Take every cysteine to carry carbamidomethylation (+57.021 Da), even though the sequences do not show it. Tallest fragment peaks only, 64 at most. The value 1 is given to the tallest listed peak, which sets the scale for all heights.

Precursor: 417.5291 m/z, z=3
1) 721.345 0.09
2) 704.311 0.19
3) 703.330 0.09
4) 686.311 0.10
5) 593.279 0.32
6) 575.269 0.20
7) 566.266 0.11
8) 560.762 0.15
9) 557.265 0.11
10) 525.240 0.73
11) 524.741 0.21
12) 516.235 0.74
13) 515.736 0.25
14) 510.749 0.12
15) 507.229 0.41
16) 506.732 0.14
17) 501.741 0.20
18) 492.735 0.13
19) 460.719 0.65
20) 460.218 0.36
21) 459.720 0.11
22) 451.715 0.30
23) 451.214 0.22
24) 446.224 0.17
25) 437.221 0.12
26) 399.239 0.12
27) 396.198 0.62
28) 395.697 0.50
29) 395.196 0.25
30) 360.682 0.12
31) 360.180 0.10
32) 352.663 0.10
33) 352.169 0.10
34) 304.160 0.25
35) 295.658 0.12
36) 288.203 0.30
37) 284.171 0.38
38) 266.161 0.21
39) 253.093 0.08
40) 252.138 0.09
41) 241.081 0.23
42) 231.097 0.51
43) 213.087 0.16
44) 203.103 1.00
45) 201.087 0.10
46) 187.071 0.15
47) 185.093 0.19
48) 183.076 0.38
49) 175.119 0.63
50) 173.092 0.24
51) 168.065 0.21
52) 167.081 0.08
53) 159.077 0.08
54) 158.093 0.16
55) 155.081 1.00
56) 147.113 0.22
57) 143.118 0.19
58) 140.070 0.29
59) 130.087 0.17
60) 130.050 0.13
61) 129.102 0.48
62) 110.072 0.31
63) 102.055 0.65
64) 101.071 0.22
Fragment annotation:
- y1 +K, 147.113
- y2 +H, 284.171
- y5 +GHD, 593.279
- y6 +Q, 721.345
- y8^2+ +GL, 446.224
- y9^2+ +E, 510.749
- y10^2+ +E, 575.269
- b2 +TE, 231.097
- y1-H2O, 129.102
- y1-NH3, 130.087
- y2-H2O, 266.161
- y6-H2O, 703.330
- y6-NH3, 704.311
- y6-H2O^2+, 352.169
- y6-NH3^2+, 352.663
- y8-H2O^2+, 437.221
- y9-H2O^2+, 501.741
- y10-H2O^2+, 566.266
- b2-H2O, 213.087
- a2, 203.103
- imm Q, 101.071
- imm E, 102.055
- imm H, 110.072
Potential peptides:
- TEEGLQGHDHK: confident, 99%
Modifications: none
Molecular formula: C51H79N17O20
Matched intensity: 35%
Backbone bonds with an ion: 7 of 10
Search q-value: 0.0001
Protein match: Complex I intermediate-associated protein 30, mitochondrial (Ndufaf1, Q9CWX2)
Residues: 56-66
Order taken from the database: G4-L5, G7-D9

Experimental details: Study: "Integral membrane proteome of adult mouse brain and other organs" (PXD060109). The sample derives from Mus musculus. Recorded for this sample: genotype: wild type; material: spleen; extract: integral membrane fraction (carbonate-extracted); time: adult. The peptides result from digestion with trypsin.